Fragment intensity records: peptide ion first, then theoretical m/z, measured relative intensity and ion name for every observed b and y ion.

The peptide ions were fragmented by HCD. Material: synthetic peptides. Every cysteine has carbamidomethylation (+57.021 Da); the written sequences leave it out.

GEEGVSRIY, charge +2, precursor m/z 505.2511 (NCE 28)
182.081 Th, 28 y1
187.071 Th, 81 b2
295.165 Th, 7 y2
316.114 Th, 12 b3
319.187 Th, 2 y5 2+
358.172 Th, 4 b7 2+
373.135 Th, 7 b4
412.219 Th, 4 y7 2+
451.266 Th, 14 y3
472.204 Th, 5 b5
538.298 Th, 91 y4
637.367 Th, 22 y5
694.388 Th, 100 y6
715.337 Th, 13 b7
823.431 Th, 74 y7
828.421 Th, 13 b8

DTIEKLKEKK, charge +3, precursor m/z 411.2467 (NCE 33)
147.113 Th, 46 y1
217.082 Th, 39 b2
266.676 Th, 3 y4 2+
275.208 Th, 36 y2
323.218 Th, 4 y5 2+
387.266 Th, 36 y6 2+
404.250 Th, 26 y3
451.787 Th, 69 y7 2+
508.329 Th, 100 y8 2+
532.345 Th, 38 y4
543.314 Th, 6 b9 2+
558.853 Th, 14 y9 2+
645.429 Th, 60 y5
700.388 Th, 2 b6
773.524 Th, 47 y6
902.567 Th, 29 y7

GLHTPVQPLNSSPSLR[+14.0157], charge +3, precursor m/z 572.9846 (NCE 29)
189.135 Th, 4 y1
243.655 Th, 5 y4 2+
303.174 Th, 3 b6 2+
308.172 Th, 6 b3
367.203 Th, 19 b7 2+
409.219 Th, 21 b4
415.730 Th, 40 b8 2+
472.272 Th, 5 b9 2+
486.303 Th, 38 y4
492.777 Th, 32 y9 2+
506.272 Th, 1 b5
572.809 Th, 6 b11 2+
573.336 Th, 36 y5
605.341 Th, 15 b6
606.341 Th, 3 y11 2+
660.367 Th, 36 y6
705.391 Th, 4 y13 2+
733.399 Th, 51 b7
774.410 Th, 100 y7
887.495 Th, 10 y8
943.536 Th, 5 b9
984.547 Th, 29 y9

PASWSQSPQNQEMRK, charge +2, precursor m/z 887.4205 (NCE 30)
169.097 Th, 19 b2
256.129 Th, 30 b3
303.214 Th, 7 y2
434.254 Th, 8 y3
442.208 Th, 6 b4
657.299 Th, 9 b6
744.331 Th, 9 b7
759.860 Th, 20 y12 2+
803.376 Th, 53 y13 2+
805.398 Th, 8 y6
814.368 Th, 19 b14 2+
838.894 Th, 21 y14 2+
1030.510 Th, 100 y8
1117.542 Th, 62 y9
1245.600 Th, 25 y10
1332.632 Th, 64 y11

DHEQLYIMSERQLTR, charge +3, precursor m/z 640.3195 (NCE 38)
175.119 Th, 33 y1
253.093 Th, 100 b2
276.167 Th, 3 y2
337.209 Th, 9 y5 2+
382.136 Th, 19 b3
510.194 Th, 8 b4
510.766 Th, 4 y8 2+
517.309 Th, 4 y4
567.308 Th, 10 y9 2+
623.278 Th, 3 b5
648.840 Th, 26 y10 2+
705.382 Th, 21 y11 2+
769.411 Th, 42 y12 2+
833.933 Th, 57 y13 2+

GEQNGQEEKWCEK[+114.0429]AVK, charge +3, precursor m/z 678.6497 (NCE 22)
147.113 Th, 13 y1
187.071 Th, 41 b2
315.130 Th, 20 b3
429.173 Th, 8 b4
486.194 Th, 5 b5
581.805 Th, 11 y8 2+
646.327 Th, 19 y9 2+
688.399 Th, 8 y5
710.848 Th, 26 y10 2+
774.877 Th, 13 y11 2+
803.388 Th, 77 y12 2+
848.429 Th, 10 y6
860.410 Th, 100 y13 2+
924.439 Th, 80 y14 2+
944.418 Th, 7 b15 2+
1034.509 Th, 6 y7

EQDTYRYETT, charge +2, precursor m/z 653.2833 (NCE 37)
120.066 Th, 49 y1
221.113 Th, 29 y2
258.108 Th, 9 b2
373.135 Th, 2 b3
669.320 Th, 34 y5
793.348 Th, 12 b6
832.384 Th, 47 y6
933.431 Th, 58 y7
956.411 Th, 7 b7
1048.458 Th, 100 y8
1085.453 Th, 11 b8
1176.517 Th, 2 y9
1186.501 Th, 3 b9

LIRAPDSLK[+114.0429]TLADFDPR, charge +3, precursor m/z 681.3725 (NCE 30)
175.119 Th, 7 y1
227.175 Th, 2 b2
272.172 Th, 100 y2
383.277 Th, 5 b3
454.314 Th, 3 b4
534.267 Th, 4 y4
554.827 Th, 5 b9 2+
605.351 Th, 3 b10 2+
661.893 Th, 2 b11 2+
666.393 Th, 8 b6
697.412 Th, 1 b12 2+
720.331 Th, 15 y6
753.425 Th, 7 b7
828.459 Th, 1 b14 2+
833.415 Th, 12 y7
866.509 Th, 25 b8
885.973 Th, 4 b15 2+
908.471 Th, 1 y15 2+
934.463 Th, 18 y8
1108.647 Th, 6 b9
1176.601 Th, 1 y9
1209.695 Th, 1 b10

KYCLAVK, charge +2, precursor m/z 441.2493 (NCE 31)
147.113 Th, 85 y1
246.181 Th, 25 y2
292.166 Th, 7 b2
317.218 Th, 21 y3
318.662 Th, 1 b5 2+
430.302 Th, 15 y4
452.196 Th, 10 b3
565.280 Th, 15 b4
590.333 Th, 54 y5
636.317 Th, 36 b5
735.386 Th, 13 b6
753.396 Th, 100 y6

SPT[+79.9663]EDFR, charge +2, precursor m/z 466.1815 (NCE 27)
175.119 Th, 7 y1
185.092 Th, 40 b2
322.187 Th, 81 y2
366.106 Th, 5 b3
422.665 Th, 100 y6 2+
437.214 Th, 31 y3
495.149 Th, 2 b4
566.257 Th, 40 y4
610.176 Th, 15 b5
747.271 Th, 9 y5